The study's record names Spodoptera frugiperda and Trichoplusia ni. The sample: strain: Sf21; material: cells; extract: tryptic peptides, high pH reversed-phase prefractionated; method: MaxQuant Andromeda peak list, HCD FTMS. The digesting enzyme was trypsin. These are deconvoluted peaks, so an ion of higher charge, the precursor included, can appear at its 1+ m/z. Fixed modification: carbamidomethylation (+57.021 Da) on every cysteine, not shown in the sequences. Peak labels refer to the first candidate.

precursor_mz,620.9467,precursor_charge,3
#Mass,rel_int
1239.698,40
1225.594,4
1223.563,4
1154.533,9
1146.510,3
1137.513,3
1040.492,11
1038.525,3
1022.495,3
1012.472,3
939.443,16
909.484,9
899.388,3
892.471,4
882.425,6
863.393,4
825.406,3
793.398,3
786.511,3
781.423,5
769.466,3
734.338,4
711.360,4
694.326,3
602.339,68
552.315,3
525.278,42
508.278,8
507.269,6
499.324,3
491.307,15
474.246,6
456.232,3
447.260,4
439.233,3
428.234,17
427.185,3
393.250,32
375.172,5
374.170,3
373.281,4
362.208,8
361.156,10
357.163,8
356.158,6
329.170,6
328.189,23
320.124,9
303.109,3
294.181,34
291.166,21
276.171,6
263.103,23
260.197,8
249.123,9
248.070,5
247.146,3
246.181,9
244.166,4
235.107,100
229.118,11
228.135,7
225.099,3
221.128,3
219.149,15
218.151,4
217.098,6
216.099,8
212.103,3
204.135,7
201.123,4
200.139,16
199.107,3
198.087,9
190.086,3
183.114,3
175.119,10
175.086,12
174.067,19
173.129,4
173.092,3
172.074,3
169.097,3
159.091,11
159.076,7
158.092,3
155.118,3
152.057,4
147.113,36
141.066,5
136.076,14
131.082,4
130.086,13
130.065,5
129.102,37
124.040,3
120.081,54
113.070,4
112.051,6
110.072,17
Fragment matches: 147.113 (y1 +K), 204.135 (y2 +G), 291.166 (y3 +S), 428.234 (y4 +H), 525.278 (y5 +P), 711.360 (y6 +W), 825.406 (y7 +N), 882.425 (y8 +G), 939.443 (y9 +G), 1040.492 (y10 +T), 1154.533 (y11 +N), 263.103 (b2 +DF), 320.124 (b3 +G), 129.102 (y1-H2O), 130.086 (y1-NH3), 507.269 (y5-H2O), 694.326 (y6-NH3), 1022.495 (y10-H2O), 1137.513 (y11-NH3), 235.107 (a2), 198.087 (internal-GTG-H2O), 216.099 (internal-GTG), 110.072 (imm(H)), 120.081 (imm(F)), 159.091 (imm(W))
ID: DFGTGGTANTGGNWPHSGK
ID confidence: 99%
Next best: none
Elemental formula: C79H113N25O28 | Calculated mass: 1859.8187 Da | Mass error: -0.2 ppm | Explained intensity: 44% | Backbone bonds with an ion: 13 of 18 | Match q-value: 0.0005 | Measured neutral mass: 1859.818 Da